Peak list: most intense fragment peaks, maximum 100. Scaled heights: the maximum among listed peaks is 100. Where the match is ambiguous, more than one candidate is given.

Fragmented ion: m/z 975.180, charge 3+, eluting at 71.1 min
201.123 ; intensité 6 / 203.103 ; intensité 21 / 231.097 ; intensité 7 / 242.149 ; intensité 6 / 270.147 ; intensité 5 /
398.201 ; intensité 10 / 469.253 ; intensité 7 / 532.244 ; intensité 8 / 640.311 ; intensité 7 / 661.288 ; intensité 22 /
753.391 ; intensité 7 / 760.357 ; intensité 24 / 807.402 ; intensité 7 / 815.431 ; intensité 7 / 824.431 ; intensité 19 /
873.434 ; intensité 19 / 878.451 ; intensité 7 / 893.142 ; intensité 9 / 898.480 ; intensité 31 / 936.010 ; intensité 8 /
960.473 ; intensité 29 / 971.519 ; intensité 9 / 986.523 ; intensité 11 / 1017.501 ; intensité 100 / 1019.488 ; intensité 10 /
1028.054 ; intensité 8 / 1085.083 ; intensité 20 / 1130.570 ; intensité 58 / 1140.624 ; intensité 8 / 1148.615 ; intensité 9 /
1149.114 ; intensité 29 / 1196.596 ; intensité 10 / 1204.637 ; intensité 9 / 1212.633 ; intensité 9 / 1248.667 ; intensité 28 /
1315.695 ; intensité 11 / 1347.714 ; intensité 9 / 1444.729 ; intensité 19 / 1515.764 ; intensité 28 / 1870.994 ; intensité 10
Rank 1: TEPTAQQNLALQLAEK[Carbamidomethyl]LGSLVENNER
Estimated confidence: 0.85
Next best: none
Intensity explained: 64%
Measured neutral mass: 2922.518 Da
Order not shown by the fragments: T1-E2, P3-A5, Q7-L13, N23-R26
Marked peaks:
ion	m/z
y4	532.244
y5	661.288
y6	760.357
y7	873.434
y8	960.473
y9	1017.501
y10	1130.570
y11	1315.695
y12	1444.729
y13	1515.764
y20 2+	1148.615
y21 2+	1212.633
y24 3+	898.480
b2	231.097
a2	203.103
int. SL	201.123
int. LQ	242.149
int. PTA	270.147
int. PTAQ	398.201

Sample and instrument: The specimen is from Homo sapiens. Conditions of this sample: strain: HEK293T; material: cells; treatment: paclitaxel (mitotic arrest); time: mitosis; medium: DMEM with 10% fetal bovine serum; extract: anti-FLAG immunoprecipitation, in-gel digest. Protease for the digest: trypsin. The instrument in this experiment was Q Exactive HF; ions were fragmented by HCD.